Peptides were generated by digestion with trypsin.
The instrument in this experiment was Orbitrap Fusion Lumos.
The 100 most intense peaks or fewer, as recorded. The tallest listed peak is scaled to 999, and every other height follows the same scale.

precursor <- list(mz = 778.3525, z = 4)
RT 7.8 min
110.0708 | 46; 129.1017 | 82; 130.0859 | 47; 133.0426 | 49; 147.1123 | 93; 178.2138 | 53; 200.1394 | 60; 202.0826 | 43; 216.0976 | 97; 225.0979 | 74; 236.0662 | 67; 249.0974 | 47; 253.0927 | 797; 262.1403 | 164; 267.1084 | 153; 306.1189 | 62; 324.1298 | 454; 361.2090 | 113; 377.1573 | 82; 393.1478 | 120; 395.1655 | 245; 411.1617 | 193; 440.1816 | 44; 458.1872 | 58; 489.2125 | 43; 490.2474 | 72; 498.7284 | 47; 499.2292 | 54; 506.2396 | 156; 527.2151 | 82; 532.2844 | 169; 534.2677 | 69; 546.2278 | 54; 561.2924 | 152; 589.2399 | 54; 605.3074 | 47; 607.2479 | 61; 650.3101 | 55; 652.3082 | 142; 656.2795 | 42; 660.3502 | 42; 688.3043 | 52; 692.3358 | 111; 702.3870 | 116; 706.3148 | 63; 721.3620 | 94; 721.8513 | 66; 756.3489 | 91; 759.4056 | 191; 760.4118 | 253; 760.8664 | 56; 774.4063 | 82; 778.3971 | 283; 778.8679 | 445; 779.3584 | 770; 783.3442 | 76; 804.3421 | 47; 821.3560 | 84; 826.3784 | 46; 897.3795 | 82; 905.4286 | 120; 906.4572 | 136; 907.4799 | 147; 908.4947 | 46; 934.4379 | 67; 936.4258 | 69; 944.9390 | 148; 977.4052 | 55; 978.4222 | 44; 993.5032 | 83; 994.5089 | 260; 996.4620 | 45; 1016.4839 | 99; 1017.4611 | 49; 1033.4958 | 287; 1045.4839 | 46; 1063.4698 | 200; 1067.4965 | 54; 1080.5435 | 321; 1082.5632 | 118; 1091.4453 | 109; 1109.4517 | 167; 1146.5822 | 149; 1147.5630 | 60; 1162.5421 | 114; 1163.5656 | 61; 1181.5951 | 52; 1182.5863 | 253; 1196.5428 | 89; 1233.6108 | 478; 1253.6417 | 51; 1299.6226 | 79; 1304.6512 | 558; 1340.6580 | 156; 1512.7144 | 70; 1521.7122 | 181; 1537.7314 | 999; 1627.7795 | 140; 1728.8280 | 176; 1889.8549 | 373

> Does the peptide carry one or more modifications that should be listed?
Yes, this peptide has carbamidomethylation on C12 and carbamidomethylation on C25.

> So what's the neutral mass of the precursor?
M = (m/z − 1.00728) × 4 = 3109.381 Da.

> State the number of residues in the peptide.
27 residues long.

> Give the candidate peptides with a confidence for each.
EHQPDVDSSNIC[Carbamidomethyl]TVQTHVENQSANC[Carbamidomethyl]LK [0.99]

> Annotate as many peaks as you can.
| m/z | ion |
|---|---|
| 110.0708 | immonium H |
| 129.1017 | y1-H2O+ |
| 130.0859 | y1-NH3+ |
| 133.0426 | immonium C(cam) |
| 147.1123 | y1+ |
| 249.0974 | b2-H2O+ |
| 267.1084 | b2+ |
| 377.1573 | b3-H2O+ |
| 395.1655 | b3+ |
| 489.2125 | NIC[Carbamidomethyl]T internal |
| 534.2677 | y4+ |
| 546.2278 | b10-H2O++ |
| 589.2399 | b5-H2O+ |
| 605.3074 | y5+ |
| 607.2479 | b5+ |
| 650.3101 | y11++ |
| 688.3043 | b6-H2O+ |
| 692.3358 | y6+ |
| 706.3148 | b6+ |
| 756.3489 | y13-NH3++ |
| 821.3560 | b7+ |
| 897.3795 | b16-H2O++ |
| 934.4379 | y8+ |
| 936.4258 | y16-NH3++ |
| 944.9390 | y16++ |
| 977.4052 | b9-H2O+ |
| 1045.4839 | y9-H2O+ |
| 1063.4698 | y9+ |
| 1091.4453 | b10-H2O+ |
| 1109.4517 | b10+ |
| 1162.5421 | y10+ |
| 1299.6226 | y11+ |
| 1627.7795 | y14+ |
| 1728.8280 | y15+ |

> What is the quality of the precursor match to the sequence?
Since the calculated m/z is 778.3530, the error works out to -0.7 ppm.